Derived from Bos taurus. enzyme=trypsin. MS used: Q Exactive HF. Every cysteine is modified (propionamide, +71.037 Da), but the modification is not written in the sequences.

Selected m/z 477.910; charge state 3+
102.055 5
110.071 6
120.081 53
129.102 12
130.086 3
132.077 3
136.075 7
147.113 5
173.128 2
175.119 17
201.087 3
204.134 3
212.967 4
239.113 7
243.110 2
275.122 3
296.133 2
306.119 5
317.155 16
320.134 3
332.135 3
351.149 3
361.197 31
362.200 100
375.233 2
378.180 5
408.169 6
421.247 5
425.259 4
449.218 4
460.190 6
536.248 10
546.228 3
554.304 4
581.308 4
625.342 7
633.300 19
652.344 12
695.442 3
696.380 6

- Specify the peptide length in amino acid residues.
  It contains 13 residues.

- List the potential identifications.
  KYFAAAFPSACGK, 99%

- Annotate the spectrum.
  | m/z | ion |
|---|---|
| 147.113 | y1 |
| 204.134 | y2 |
| 378.180 | y3 |
| 449.218 | y4 |
| 536.248 | y5 |
| 633.300 | y6 |
| 317.155 | y6(2+) |
| 581.308 | b5 |
| 652.344 | b6 |
| 129.102 | y1-H2O |
| 130.086 | y1-NH3 |
| 120.081 | Imm-F |
| 136.075 | Imm-Y |

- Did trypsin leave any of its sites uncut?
  1 altogether: after K1.